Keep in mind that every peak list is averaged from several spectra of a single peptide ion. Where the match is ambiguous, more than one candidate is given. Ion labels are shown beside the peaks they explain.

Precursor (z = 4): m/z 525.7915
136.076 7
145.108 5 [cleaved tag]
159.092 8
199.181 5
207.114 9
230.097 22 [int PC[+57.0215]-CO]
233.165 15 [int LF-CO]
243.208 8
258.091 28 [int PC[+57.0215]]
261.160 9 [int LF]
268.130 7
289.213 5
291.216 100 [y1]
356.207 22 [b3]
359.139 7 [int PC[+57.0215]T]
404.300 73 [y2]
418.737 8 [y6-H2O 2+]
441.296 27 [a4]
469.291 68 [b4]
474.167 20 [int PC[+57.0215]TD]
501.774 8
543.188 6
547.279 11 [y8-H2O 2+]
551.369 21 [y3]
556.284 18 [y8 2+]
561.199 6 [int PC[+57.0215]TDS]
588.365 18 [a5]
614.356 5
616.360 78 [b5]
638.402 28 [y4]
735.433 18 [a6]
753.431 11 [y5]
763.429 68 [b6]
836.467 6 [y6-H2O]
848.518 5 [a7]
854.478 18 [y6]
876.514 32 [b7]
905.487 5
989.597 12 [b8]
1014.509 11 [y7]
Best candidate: [+144.1021]-GPGLFFILPC[+57.0215]TDSFIK[+144.1021], probability 99%
Modified residues: an iTRAQ 4-plex tag on the N-terminus, carbamidomethylation on C10 and an iTRAQ 4-plex tag on K16; Molecular formula: C95[13C]6H154N20[15N]2O24S; Monoisotopic mass: 2099.1369 Da; Intensity explained: 91%; Cleavages seen: 13 of 15; Order not shown by the fragments: G1-G3

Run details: Origin (species): Plasmodium falciparum. For these spectra the fragmentation method was HCD.